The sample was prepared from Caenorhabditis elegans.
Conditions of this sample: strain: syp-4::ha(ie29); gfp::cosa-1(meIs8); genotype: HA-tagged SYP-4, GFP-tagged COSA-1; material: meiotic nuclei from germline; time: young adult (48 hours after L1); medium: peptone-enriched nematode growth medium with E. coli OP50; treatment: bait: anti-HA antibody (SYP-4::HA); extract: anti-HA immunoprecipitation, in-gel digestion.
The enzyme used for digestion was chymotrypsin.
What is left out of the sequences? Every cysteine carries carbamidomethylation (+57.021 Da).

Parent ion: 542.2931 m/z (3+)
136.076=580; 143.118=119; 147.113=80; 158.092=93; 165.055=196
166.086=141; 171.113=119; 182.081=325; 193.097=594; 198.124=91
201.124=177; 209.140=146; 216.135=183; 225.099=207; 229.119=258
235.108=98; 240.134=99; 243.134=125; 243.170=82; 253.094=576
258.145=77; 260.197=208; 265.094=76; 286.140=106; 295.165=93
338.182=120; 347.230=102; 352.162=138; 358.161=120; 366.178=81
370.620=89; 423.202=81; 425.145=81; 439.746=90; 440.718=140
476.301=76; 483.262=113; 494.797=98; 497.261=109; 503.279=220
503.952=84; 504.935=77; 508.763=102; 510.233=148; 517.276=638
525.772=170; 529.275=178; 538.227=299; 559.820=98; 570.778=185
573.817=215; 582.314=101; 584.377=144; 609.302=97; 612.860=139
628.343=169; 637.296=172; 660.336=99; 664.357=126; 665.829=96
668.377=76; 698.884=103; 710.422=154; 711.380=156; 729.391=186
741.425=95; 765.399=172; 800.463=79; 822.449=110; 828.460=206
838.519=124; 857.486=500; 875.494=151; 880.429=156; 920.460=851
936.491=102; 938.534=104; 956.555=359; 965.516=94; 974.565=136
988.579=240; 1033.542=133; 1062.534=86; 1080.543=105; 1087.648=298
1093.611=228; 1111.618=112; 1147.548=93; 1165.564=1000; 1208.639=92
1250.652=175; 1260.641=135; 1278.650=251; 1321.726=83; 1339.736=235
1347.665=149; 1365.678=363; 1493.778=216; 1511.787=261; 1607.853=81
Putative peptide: DGIDHVSIRGDLSKL
Reliability: highly likely, 95%
Alternatives: none
Calculated mass: 1623.8580 Da
Matched intensity: 30%
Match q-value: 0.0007
Protein match: Galectin (lec-5, G5EFI4)
Location: 158-172
Peak annotations:
* 243.170 = y2-NH3
* 258.145 = a3
* 260.197 = y2
* 286.140 = b3
* 347.230 = y3
* 352.162 = int. DHV
* 366.178 = int. IDH
* 423.202 = int. GIDH
* 494.797 = y9 2+
* 497.261 = b9 2+
* 503.952 = y14 3+
* 510.233 = a5
* 525.772 = b10 2+
* 538.227 = b5
* 609.302 = a6
* 612.860 = y11 2+
* 637.296 = b6
* 988.579 = y9
* 1087.648 = y10
* 1147.548 = b11-H2O
* 1165.564 = b11
* 1250.652 = a12
* 1260.641 = b12-H2O
* 1278.650 = b12
* 1321.726 = y12-H2O
* 1339.736 = y12
* 1347.665 = b13-H2O
* 1365.678 = b13
* 1493.778 = b14